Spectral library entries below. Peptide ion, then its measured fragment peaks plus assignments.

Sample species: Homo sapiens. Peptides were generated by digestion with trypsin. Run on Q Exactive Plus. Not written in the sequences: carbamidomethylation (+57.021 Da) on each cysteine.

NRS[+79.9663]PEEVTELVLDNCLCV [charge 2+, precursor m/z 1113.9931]
(120.080, 7) / (120.711, 3) / (129.102, 5) / (130.085, 4) / (132.076, 4)
(133.042, 30) = C(cam) immonium / (152.056, 6) / (159.091, 4) / (167.081, 4) / (169.096, 5)
(179.048, 5) / (185.091, 6) / (185.164, 5) = int LV-CO / (187.070, 3) / (197.128, 4)
(199.107, 4) / (201.123, 4) = int VT / (213.085, 5) / (213.158, 5) = int LV / (215.084, 13)
(229.152, 17) / (232.110, 8) / (238.117, 16) / (244.092, 14) / (246.126, 15) = int CL-CO
(247.089, 7) / (254.122, 7) = b2-NH3 / (256.129, 14) / (257.095, 3) / (260.104, 35) = y2-H2O
(261.087, 17) / (269.123, 5) / (271.150, 25) = b2 / (274.120, 43) = int CL / (275.079, 30) = int NC
(278.115, 93) = y2 / (280.029, 3) / (297.155, 5) / (299.097, 18) / (309.156, 4)
(315.131, 4) / (327.165, 19) / (340.172, 34) = b3-H3PO4 / (343.159, 16) = int LDN / (360.186, 13)
(367.158, 8) / (388.163, 27) = int NCL / (390.107, 31) = int DNC / (391.199, 18) = y3 / (398.202, 5)
(412.181, 43) / (421.123, 5) = b3-NH3 / (430.298, 6) / (434.150, 17) = int CLC / (437.216, 5)
(438.148, 39) = b3 / (442.229, 4) = int VLDN / (458.166, 7) / (481.199, 4) / (486.163, 6)
(503.189, 47) = int LDNC / (543.386, 5) / (551.226, 10) = y4 / (552.717, 19) = b9-H2O 2+ / (561.726, 15) = b9 2+
(588.272, 7) / (616.273, 15) / (618.266, 31) = b10 2+ / (664.238, 16) = b5 / (667.796, 21) = b11 2+
(680.443, 8) / (695.307, 15) = b6-H3PO4 / (744.422, 45) / (755.460, 15) / (793.282, 44) = b6
(793.914, 16) / (892.356, 48) = b7 / (918.890, 22) = b15 2+ / (975.385, 24) = b8-H2O / (1024.469, 24) = b9-H3PO4
(1122.426, 34) / (1235.522, 53) = b10 / (1236.589, 48) / (1317.569, 22) = b11-NH3 / (1334.594, 100) = b11
(1447.678, 39) = b12 / (1464.722, 24) = b13-H3PO4 / (1487.843, 50)
Estimated probability: 99%

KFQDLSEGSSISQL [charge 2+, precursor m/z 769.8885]
(120.081, 14) = F immonium / (129.102, 32) / (132.102, 5) = y1 / (136.062, 72) / (139.049, 3)
(144.760, 3) / (145.061, 3) / (147.112, 5) / (152.057, 29) / (165.101, 5)
(169.133, 3) / (173.128, 24) / (175.118, 11) / (181.061, 13) / (183.113, 4)
(197.128, 15) / (199.071, 16) / (201.123, 18) / (216.097, 100) / (225.123, 3)
(238.083, 3) / (242.148, 61) = y2-H2O / (243.132, 37) = y2-NH3 / (260.160, 18) = y2 / (270.143, 5)
(272.172, 3) / (274.102, 5) = int SEG / (283.129, 16) / (294.146, 3) / (309.156, 3)
(312.048, 18) / (312.153, 7) / (330.060, 7) / (330.166, 46) = y3-NH3 / (343.122, 5)
(347.191, 18) = y3 / (357.176, 8) = int QDL / (378.768, 3) / (391.162, 5) = int FQD / (404.227, 6) = b3
(412.148, 5) / (437.248, 7) / (456.219, 5) / (473.251, 14) / (501.242, 6) = b4-H2O
(519.253, 17) = b4 / (632.340, 28) = b5 / (848.412, 21) = b7 / (905.435, 19) = b8 / (1043.474, 23)
(1061.490, 78) = b10-H2O / (1079.500, 51) = b10
Estimated probability: 99%

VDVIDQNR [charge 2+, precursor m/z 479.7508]
(120.081, 12) / (129.102, 52) / (130.085, 23) / (133.043, 8) / (136.063, 16)
(139.085, 2) / (141.102, 2) / (145.060, 1) / (147.113, 29) / (152.056, 9)
(158.092, 7) = y1-NH3 / (167.116, 6) / (169.097, 14) / (175.119, 22) = y1 / (183.113, 6)
(187.107, 21) = a2 / (200.138, 2) / (203.102, 14) / (215.102, 27) = b2 / (217.118, 6)
(226.117, 3) / (240.134, 2) / (242.185, 2) / (244.092, 2) / (244.164, 6)
(255.144, 2) / (258.153, 7) / (260.196, 11) / (266.149, 8) / (268.166, 2)
(272.136, 7) = y2-NH3 / (276.168, 2) / (289.159, 2) = y2 / (309.166, 10) / (314.170, 8) = b3
(327.175, 7) / (342.212, 3) / (399.718, 3) / (400.193, 4) = y3-NH3 / (407.143, 3)
(408.230, 39) / (417.219, 40) = y3 / (421.240, 17) / (422.742, 9) / (430.244, 100)
(431.256, 39) / (439.250, 30) / (440.260, 37) / (465.252, 3) / (509.281, 13)
(526.297, 16) / (532.245, 52) = y4 / (553.344, 21) / (556.266, 4) / (572.293, 8)
(574.305, 6) / (600.292, 17) / (607.260, 8) / (618.298, 7) / (641.340, 11)
(645.330, 56) = y5 / (685.378, 28) / (703.386, 8) / (713.373, 8) / (744.397, 54) = y6
(859.422, 36) = y7
Estimated probability: 99%

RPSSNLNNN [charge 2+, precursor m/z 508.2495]
(128.082, 15) / (129.102, 34) / (133.061, 18) = y1 / (136.062, 6) / (142.350, 3)
(147.113, 4) / (152.056, 100) / (156.076, 53) / (173.128, 6) / (175.119, 7)
(184.072, 11) / (195.113, 3) / (199.108, 3) / (202.082, 6) / (208.108, 3)
(216.134, 5) / (227.114, 24) / (230.075, 11) = y2-NH3 / (244.165, 7) / (247.103, 5) = y2
(254.161, 6) = b2 / (264.137, 3) / (287.016, 3) / (297.168, 4) / (309.082, 3)
(329.404, 3) / (341.219, 14) / (359.132, 4) / (378.897, 5) / (409.890, 4)
(425.197, 24) / (428.220, 7) = b4 / (438.272, 4) / (443.234, 5) / (451.752, 65)
(460.262, 64) / (469.272, 5) / (483.212, 5) / (500.739, 13) / (528.240, 15)
(542.266, 47) = b5 / (561.216, 14) / (627.357, 16) = a6 / (655.353, 28) = b6 / (769.397, 39) = b7
(849.384, 36) / (884.424, 15)
Estimated probability: 99%